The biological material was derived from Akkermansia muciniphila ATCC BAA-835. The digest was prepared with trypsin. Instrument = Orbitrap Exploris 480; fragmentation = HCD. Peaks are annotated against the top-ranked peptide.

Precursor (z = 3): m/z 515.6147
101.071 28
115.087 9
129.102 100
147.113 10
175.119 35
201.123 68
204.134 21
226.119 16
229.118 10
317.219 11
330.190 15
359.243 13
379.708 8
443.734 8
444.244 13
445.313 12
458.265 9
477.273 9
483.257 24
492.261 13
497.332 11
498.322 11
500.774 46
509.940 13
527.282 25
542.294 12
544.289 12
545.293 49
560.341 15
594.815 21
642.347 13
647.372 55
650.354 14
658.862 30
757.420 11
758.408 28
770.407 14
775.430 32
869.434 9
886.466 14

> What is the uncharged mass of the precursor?
A neutral mass of 1543.822 Da follows from (m/z − 1.00728) × 3.

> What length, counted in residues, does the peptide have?
14 residues long.

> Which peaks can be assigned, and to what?
147.113 y(1) +K; 204.134 y(2) +G; 317.219 y(3) +I; 445.313 y(4) +K; 560.341 y(5) +D; 647.372 y(6) +S; 775.430 y(7) +Q; 500.774 y(9)^2+ +PQ; 544.289 y(10)^2+ +S; 594.815 y(11)^2+ +T; 658.862 y(12)^2+ +K; 477.273 y(13)^3+ +L; 229.118 b(2) +DL; 458.265 b(4) +KT; 545.293 b(5) +S; 642.347 b(6) +P; 770.407 b(7) +Q; 129.102 y(1)-H2O; 757.420 y(7)-H2O; 758.408 y(7)-NH3; 379.708 y(7)-NH3^2+; 886.466 y(8)-NH3; 443.734 y(8)-NH3^2+; 492.261 y(9)-NH3^2+; 650.354 y(12)-NH3^2+; 527.282 b(5)-H2O; 201.123 a(2); 509.940 precursor-NH3^3+; 226.119 int. PQ; 444.244 int. SDKI; 101.071 Q immonium

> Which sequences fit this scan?
DLKTSPQQSDKIGK - very strong, 99%